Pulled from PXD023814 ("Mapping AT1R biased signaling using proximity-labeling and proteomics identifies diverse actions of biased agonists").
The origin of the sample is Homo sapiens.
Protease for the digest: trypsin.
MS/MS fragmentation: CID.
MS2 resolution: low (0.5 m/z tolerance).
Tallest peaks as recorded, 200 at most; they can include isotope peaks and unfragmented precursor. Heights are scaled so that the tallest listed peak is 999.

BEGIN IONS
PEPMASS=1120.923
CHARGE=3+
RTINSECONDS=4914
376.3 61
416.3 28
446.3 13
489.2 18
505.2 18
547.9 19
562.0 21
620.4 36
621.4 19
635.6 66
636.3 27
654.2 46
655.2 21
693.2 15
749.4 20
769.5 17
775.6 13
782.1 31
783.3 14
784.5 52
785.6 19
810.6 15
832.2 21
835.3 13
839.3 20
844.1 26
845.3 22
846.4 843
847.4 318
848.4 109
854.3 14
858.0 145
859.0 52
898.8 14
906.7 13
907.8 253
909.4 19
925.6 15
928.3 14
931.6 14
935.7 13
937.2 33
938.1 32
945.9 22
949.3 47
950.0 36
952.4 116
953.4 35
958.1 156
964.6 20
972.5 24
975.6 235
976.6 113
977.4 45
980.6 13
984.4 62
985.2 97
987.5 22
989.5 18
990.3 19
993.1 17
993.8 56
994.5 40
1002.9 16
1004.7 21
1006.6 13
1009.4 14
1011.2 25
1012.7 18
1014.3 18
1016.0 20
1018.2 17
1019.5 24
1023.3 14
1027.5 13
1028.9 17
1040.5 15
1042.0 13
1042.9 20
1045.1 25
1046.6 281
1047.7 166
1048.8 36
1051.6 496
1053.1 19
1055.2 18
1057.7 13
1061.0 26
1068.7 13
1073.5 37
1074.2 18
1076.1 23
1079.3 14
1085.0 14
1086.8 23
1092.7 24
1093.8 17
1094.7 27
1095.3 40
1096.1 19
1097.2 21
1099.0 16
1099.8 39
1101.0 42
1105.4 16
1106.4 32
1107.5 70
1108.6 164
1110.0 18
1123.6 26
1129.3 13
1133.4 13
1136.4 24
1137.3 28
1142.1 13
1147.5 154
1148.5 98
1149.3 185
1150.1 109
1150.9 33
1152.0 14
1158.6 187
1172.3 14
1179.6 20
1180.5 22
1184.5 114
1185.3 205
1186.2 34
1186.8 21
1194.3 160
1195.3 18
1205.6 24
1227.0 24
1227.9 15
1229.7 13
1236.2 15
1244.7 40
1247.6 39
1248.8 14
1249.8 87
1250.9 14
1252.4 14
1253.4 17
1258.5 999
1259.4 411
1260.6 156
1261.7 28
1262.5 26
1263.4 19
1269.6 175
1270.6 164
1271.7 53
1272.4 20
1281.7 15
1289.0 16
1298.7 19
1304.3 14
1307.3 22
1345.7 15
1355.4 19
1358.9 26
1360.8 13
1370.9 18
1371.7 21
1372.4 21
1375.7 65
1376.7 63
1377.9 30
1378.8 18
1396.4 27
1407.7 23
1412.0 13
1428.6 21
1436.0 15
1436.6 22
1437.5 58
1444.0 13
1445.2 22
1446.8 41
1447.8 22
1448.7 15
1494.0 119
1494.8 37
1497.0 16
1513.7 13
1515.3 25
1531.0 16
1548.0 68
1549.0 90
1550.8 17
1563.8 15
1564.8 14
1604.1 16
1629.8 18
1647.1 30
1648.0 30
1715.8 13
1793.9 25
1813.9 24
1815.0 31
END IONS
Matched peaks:
b22 2+: 1258.5
y5: 846.4
y5 M+1: 847.4
y7 or y17 2+: 1046.6
b15 2+: 907.8
y6: 975.6
b20 2+: 1158.6
b10: 1269.6
b10 M+1: 1270.6
b16 2+: 958.1
y8: 1147.5
b14 2+: 858.0
b7: 952.4
b21-H2O 2+: 1184.5
y6 M+1: 976.6
y8 M+1: 1148.5
y10: 1375.7
y10 M+1: 1376.7
y1: 376.3
b13 2+: 784.5
b4: 654.2
y11: 1446.8
y3: 620.4
b7 M+1: 953.4
b15 M+1: 1815.0
b2: 416.3
b4-H2O: 636.3
y14: 1793.9
b15: 1813.9
y11 M+1: 1447.8
b4 M+1: 655.2
y4: 749.4
b6: 839.3
Best hit: (tmt)-GETHQGIGLFPSNFVTADLTAEPEMIK(tmt)
Confidence: confident, 99%
Monoisotopic mass: 3359.7477 Da; Matched intensity: 45%; Cleavages seen: 17 of 26; Species: Homo sapiens